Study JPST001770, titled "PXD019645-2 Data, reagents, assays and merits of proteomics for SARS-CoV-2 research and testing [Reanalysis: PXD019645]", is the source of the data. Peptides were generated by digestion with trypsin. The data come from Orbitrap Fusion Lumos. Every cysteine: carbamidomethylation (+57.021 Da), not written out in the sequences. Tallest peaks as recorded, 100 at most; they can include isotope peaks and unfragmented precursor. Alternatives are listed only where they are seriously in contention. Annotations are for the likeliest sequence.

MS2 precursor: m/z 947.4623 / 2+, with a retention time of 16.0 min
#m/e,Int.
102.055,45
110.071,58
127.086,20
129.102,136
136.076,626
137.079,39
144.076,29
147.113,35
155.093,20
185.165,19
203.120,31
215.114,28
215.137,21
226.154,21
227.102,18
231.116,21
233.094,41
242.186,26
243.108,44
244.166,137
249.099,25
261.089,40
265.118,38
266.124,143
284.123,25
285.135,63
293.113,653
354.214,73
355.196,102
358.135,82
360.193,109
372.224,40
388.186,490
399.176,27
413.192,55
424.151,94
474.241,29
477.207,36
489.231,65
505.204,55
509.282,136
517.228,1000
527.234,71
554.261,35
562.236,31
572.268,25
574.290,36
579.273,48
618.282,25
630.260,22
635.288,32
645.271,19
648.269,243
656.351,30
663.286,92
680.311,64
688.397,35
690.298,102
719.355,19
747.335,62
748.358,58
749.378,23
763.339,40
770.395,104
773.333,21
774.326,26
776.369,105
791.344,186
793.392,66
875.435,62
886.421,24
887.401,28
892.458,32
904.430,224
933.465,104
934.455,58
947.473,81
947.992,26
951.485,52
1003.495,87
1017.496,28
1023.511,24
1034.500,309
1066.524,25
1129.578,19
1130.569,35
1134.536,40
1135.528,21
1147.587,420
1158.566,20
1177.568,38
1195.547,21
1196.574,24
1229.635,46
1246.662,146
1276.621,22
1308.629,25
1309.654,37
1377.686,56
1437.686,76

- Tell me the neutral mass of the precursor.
  Mass (neutral) 1892.910 Da, computed as (m/z − 1.00728) × 2.

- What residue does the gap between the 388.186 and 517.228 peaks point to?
  Difference 129.042, in line with glutamate (E) (residue mass 129.043).

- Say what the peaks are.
  147.11: y1 +K
244.17: y2 +P
372.22: y3 +Q
509.28: y4 +H
656.35: y5 +F
770.40: y6 +N
933.47: y7 +Y
1034.50: y8 +T
1147.59: y9 +L
1246.66: y10 +V
1377.69: y11 +M
388.19: b3 +[Gln->pyro-Glu]-QLY
517.23: b4 +E
648.27: b5 +M
747.34: b6 +V
129.10: y1-H2O
226.15: y2-H2O
354.21: y3-H2O
355.20: y3-NH3
1129.58: y9-H2O
1130.57: y9-NH3
1229.64: y10-NH3
630.26: b5-H2O
360.19: a3
489.23: a4
203.12: int(MV-CO)
215.14: int(LT)
231.12: int(MV)
233.09: int(EM-CO)
261.09: int(EM)
265.12: int(TY)
266.12: int(HQ)
285.14: int(FH)
293.11: int(YE)
399.18: int(NFH)
413.19: int(FHQ)
424.15: int(YEM)
527.23: int(NFHQ)
562.24: int(YNFH)
102.06: immonium E
110.07: immonium H
136.08: immonium Y
137.08: immonium Y isotope

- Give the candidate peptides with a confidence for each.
  #1 [Gln->pyro-Glu]-QLYEMVLTYNFHQPK, probability 99%

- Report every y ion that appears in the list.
  y1, y2, y3, y4, y5, y6, y7, y8, y9, y10 and y11.

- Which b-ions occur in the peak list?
  b3, b4, b5 and b6.

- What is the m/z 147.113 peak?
  For m/z 147.113, the assignment is y1: the last residue (K), charge 1+.

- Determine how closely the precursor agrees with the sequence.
  Error -1.6 ppm vs. calculated m/z 947.4638.